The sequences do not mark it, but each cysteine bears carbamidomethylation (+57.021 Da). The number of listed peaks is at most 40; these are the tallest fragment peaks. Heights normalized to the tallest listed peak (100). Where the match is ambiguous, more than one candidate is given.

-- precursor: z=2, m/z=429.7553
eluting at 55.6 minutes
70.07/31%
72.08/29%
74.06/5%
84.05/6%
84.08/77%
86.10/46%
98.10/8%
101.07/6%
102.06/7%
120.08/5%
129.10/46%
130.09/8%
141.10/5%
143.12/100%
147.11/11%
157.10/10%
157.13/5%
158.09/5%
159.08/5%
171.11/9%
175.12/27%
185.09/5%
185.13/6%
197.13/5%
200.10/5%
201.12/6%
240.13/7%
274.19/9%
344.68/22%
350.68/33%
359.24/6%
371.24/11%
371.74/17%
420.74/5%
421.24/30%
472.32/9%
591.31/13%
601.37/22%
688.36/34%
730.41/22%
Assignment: KEELALR, 99%
Mods: none
Elemental formula: C37H67N11O12
Theoretical neutral mass: 857.4971 Da
Backbone bonds with an ion: 5 of 6
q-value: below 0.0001
Precursor neutral mass: 857.496 Da
Residues the ladder does not order: A5-L6
Fragment ions:
- 84.08: immonium K-17
- 86.10: immonium L/I
- 421.24: parent-17^2
- 175.12: y1
- 601.37: y5
- 730.41: y6
- 472.32: y4
- 102.06: immonium E
- 240.13: b2-18
- 359.24: y3
- 84.05: immonium E-18
- 158.09: y1-17

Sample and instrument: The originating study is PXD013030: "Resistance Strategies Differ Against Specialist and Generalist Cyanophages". Sample details: organism: Synechococcus; treatment: uninfected. Cleavage enzyme: trypsin. Peptides were fragmented with HCD and the spectra were recorded on Q Exactive.